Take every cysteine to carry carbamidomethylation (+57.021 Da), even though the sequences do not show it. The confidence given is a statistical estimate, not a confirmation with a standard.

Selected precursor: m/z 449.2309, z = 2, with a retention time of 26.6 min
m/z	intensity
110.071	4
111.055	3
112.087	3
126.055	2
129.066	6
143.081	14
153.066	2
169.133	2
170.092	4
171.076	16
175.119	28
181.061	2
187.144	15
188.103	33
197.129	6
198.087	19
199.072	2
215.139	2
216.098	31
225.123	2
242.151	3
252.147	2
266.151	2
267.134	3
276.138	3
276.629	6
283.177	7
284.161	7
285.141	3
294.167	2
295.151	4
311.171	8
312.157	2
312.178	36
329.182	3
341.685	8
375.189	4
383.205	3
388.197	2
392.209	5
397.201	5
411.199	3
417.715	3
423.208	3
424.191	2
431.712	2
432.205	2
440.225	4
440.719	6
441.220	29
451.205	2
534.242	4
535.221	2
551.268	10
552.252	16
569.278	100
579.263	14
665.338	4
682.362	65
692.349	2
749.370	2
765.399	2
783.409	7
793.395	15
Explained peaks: 175.12 = y1 +R | 312.18 = y2 +H | 441.22 = y3 +E | 569.28 = y4 +Q | 285.14 = y4²⁺ | 682.36 = y5 +I | 341.69 = y5²⁺ | 783.41 = y6 +T | 392.21 = y6²⁺ | 216.10 = b2 +NT | 329.18 = b3 +I | 294.17 = y2-H2O | 295.15 = y2-NH3 | 423.21 = y3-H2O | 424.19 = y3-NH3 | 551.27 = y4-H2O | 552.25 = y4-NH3 | 276.14 = y4-H2O²⁺ | 276.63 = y4-NH3²⁺ | 665.34 = y5-NH3 | 765.40 = y6-H2O | 383.21 = y6-H2O²⁺ | 198.09 = b2-H2O | 199.07 = b2-NH3 | 311.17 = b3-H2O | 312.16 = b3-NH3 | 188.10 = a2 | 440.23 = prec-H2O²⁺ | 440.72 = prec-NH3²⁺ | 187.14 = internal TI-CO | 197.13 = internal TI-H2O | 215.14 = internal TI | 242.15 = internal IQ | 110.07 = imm(H) | 112.09 = imm(R-NH3)
Possible sequences:
* NTIQEHR (firm)
Elemental formula: C36H60N14O13
Monoisotopic mass: 896.4464 Da
Precursor mass error: +0.9 ppm
Backbone bonds with an ion: 6 of 6
Protein: FCD domain-containing protein (GQ588_01130, A0A857DFT6)
Residues: 179-185
Species: Dehalobacter restrictus
Residues the ladder does not order: none

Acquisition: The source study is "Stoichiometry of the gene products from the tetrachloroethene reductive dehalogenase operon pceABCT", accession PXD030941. The analysed material came from Dehalobacter restrictus. The proteins had been digested by trypsin. Tandem mass spectra were obtained on Orbitrap Exploris 480 by means of HCD fragmentation.